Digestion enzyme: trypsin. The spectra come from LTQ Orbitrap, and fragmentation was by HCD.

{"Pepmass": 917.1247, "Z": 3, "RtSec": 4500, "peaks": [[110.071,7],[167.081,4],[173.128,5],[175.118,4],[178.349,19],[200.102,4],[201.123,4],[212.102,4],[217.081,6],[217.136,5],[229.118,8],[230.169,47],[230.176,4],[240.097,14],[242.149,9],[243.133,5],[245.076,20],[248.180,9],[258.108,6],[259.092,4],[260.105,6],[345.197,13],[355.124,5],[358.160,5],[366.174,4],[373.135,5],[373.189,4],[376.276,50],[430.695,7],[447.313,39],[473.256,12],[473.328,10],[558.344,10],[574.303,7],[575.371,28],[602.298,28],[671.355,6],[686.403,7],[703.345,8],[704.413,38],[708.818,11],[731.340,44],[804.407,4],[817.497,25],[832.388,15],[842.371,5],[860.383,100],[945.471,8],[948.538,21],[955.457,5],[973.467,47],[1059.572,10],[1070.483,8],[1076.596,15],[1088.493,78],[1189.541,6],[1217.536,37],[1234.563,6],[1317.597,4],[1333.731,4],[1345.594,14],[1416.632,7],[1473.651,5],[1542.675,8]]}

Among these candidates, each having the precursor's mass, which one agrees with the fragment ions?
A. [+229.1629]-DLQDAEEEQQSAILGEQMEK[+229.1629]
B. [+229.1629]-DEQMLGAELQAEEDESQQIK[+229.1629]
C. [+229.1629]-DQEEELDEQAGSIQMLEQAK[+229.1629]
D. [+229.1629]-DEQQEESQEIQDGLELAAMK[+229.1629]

Candidate C, [+229.1629]-DQEEELDEQAGSIQMLEQAK[+229.1629]. b and y ions matched to peaks: 2 for A, 5 for B, 19 for C and 3 for D.

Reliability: 99%
Fragment matches: 376.276 y1 +K[+229.1629], 447.313 y2 +A, 575.371 y3 +Q, 704.413 y4 +E, 817.497 y5 +L, 948.538 y6 +M, 1076.596 y7 +Q, 1333.731 y10 +GSI, 345.197 b1 +[+229.1629]-D, 473.256 b2 +Q, 602.298 b3 +E, 731.340 b4 +E, 860.383 b5 +E, 973.467 b6 +L, 1088.493 b7 +D, 1217.536 b8 +E, 1345.594 b9 +Q, 1416.632 b10 +A, 1473.651 b11 +G, 558.344 y3-NH3, 686.403 y4-H2O, 1059.572 y7-NH3, 842.371 b5-H2O, 955.457 b6-H2O, 1070.483 b7-H2O, 1542.675 b12-H2O, 574.303 a3, 703.345 a4, 832.388 a5, 945.471 a6, 1189.541 a8, 1317.597 a9, 173.128 int(SI-CO), 200.102 int(QA), 201.123 int(SI), 217.081 int(DE-CO), 229.118 int(LD), 240.097 int(QE-H2O), 242.149 int(IQ), 243.133 int(EL), 245.076 int(DE), 258.108 int(QE), 259.092 int(EE), 260.105 int(QM), 355.124 int(DEQ-H2O), 358.160 int(ELD), 373.135 int(DEQ), 373.189 int(IQM), 230.169 cleaved tag